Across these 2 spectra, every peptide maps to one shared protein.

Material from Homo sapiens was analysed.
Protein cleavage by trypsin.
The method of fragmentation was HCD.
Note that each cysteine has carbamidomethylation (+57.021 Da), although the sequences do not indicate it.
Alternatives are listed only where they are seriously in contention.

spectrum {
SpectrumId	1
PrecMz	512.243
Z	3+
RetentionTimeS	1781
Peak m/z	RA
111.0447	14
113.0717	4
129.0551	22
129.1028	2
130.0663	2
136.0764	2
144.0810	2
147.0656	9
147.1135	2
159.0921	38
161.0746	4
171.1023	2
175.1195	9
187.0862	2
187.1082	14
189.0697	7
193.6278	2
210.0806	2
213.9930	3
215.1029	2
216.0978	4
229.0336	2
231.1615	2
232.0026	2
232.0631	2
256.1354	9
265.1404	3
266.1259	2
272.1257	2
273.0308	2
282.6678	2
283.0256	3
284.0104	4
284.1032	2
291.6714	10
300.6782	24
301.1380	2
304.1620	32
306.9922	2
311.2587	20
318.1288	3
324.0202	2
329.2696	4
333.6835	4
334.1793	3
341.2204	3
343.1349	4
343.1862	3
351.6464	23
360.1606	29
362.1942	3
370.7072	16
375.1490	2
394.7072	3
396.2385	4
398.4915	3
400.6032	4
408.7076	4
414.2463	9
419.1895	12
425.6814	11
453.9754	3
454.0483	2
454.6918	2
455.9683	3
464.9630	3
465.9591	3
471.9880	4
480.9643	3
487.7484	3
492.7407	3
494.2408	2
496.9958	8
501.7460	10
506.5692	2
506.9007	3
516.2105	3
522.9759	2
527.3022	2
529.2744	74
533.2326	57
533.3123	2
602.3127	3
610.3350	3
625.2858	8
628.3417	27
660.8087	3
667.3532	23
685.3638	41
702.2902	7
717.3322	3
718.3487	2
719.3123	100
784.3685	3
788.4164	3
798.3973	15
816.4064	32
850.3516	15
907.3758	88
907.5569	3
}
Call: REKDVGMWNDER
Reliability: 98%
Interpreted peaks: {"y_1 +R": 175.1195, "y_2 +E": 304.1620, "y_3 +D": 419.1895, "y_4 +N": 533.2326, "y_5 +W": 719.3123, "y_5++": 360.1606, "y_6 +M": 850.3516, "y_6++": 425.6814, "y_7 +G": 907.3758, "y_10++ +KDV": 625.2858, "b_3 +REK": 414.2463, "b_4 +D": 529.2744, "b_4++": 265.1404, "b_5 +V": 628.3417, "b_6 +G": 685.3638, "b_6++": 343.1862, "b_7 +M": 816.4064, "b_7++": 408.7076, "b_8++ +W": 501.7460, "y_4-NH3": 516.2105, "y_5-NH3": 702.2902, "y_5-NH3++": 351.6464, "b_3-H2O": 396.2385, "b_4-H2O++": 256.1354, "b_5-H2O": 610.3350, "b_6-H2O": 667.3532, "b_6-H2O++": 334.1793, "b_7-H2O": 798.3973, "b_8-H2O++": 492.7407, "p-NH3+++": 506.5692, "int(GM-CO)": 161.0746, "int(DV-CO)": 187.1082, "int(GM)": 189.0697, "int(DV)": 215.1029, "int(DVG)": 272.1257, "int(MW)": 318.1288, "int(GMW)": 375.1490, "immonium W": 159.0921, "p-NH3+++ iso1": 506.9007}

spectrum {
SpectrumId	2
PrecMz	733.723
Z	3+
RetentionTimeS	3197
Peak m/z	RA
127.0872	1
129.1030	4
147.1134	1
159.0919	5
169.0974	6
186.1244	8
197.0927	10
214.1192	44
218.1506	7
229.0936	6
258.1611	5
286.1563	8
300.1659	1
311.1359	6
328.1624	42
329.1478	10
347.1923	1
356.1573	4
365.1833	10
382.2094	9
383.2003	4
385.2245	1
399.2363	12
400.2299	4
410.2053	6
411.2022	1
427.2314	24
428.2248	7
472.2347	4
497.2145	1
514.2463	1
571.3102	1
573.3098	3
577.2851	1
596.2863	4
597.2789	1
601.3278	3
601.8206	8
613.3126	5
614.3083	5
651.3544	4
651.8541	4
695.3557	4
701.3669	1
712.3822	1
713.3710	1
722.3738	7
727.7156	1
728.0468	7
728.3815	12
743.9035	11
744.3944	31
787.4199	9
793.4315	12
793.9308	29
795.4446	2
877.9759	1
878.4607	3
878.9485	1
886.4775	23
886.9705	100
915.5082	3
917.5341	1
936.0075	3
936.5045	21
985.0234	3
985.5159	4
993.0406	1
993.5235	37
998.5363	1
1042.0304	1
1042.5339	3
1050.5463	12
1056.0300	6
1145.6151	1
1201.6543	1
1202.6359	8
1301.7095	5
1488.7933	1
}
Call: VNNVWVWVGTQ(+0.98)KPLTEEAK
Reliability: 99%
Interpreted peaks: {"y_1 +K": 147.1134, "y_2 +A": 218.1506, "y_3 +E": 347.1923, "y_5 +TE": 577.2851, "y_7 +PL": 787.4199, "y_10 +TQ(+0.98)K": 1145.6151, "y_10++": 573.3098, "y_11 +G": 1202.6359, "y_11++": 601.8206, "y_12 +V": 1301.7095, "y_12++": 651.3544, "y_13++ +W": 744.3944, "y_14++ +V": 793.9308, "y_15++ +W": 886.9705, "y_16++ +V": 936.5045, "y_17++ +N": 993.5235, "y_18++ +N": 1050.5463, "b_2 +VN": 214.1192, "b_3 +N": 328.1624, "b_4 +V": 427.2314, "b_5 +W": 613.3126, "b_6 +V": 712.3822, "y_1-H2O": 129.1030, "y_15-NH3++": 878.4607, "y_17-NH3++": 985.0234, "y_18-NH3++": 1042.0304, "b_2-NH3": 197.0927, "b_3-NH3": 311.1359, "b_4-NH3": 410.2053, "b_5-NH3": 596.2863, "b_6-NH3": 695.3557, "a_2": 186.1244, "a_3": 300.1659, "a_4": 399.2363, "p-H2O+++": 727.7156, "p-NH3+++": 728.0468, "int(NN)": 229.0936, "int(VW-CO)": 258.1611, "int(VW)": 286.1563, "int(VWV)": 385.2245, "int(WVW)": 472.2347, "int(NNVW)": 514.2463, "immonium W": 159.0919, "y_12++ iso1": 651.8541, "p-NH3+++ iso1": 728.3815, "y_18-NH3++ iso1": 1042.5339}

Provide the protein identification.
E-selectin (SELE, P16581).

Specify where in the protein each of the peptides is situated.
VNNVWVWVGTQKPLTEEAK (77-95), REKDVGMWNDER (118-129).

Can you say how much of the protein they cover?
The protein has 610 residues and they cover 31 of them (5%).